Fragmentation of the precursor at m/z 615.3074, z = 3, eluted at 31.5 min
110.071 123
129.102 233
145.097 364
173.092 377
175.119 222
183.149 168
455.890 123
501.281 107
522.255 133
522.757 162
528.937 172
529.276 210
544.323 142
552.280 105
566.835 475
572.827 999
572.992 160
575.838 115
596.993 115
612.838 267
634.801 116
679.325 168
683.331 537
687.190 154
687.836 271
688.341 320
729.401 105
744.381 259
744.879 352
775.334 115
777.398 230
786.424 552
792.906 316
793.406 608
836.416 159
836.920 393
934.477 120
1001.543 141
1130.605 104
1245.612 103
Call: TASPLEDESKGGQANALR
Conf.: firm
PTMs: none
Formula: C75H126N24O30
Bond coverage: 11 of 17
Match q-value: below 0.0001
From protein: Nucleoporin autopeptidase (TGME49_259640, A0A125YI50)
Position in protein: 885-902
Organism: Toxoplasma gondii
Neutral mass: 1842.900 Da
Order not fixed by the main ion series: T1-A2, S9-K10, G12-Q13, A14-L17
Identified fragments: 175.119: y1+, 544.323: y5+, 729.401: y7+, 786.424: y8+, 1001.543: y10+, 501.281: y10++, 1130.605: y11+, 1245.612: y12+, 687.836: y13++, 744.381: y14++, 792.906: y15++, 528.937: y15+++, 836.416: y16++, 173.092: b2+, 679.325: y13-NH3++, 145.097: a2+, 529.276: y15+++ isotope, 688.341: y13++ isotope, 744.879: y14++ isotope

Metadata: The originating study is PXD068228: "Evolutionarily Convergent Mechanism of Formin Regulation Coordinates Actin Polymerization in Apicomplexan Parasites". Source species: Toxoplasma gondii ME49. Conditions of this sample: strain: ME49; extract: in-gel tryptic digest. The peptides come from proteins digested with trypsin. Measurements were performed with Orbitrap Eclipse as the instrument.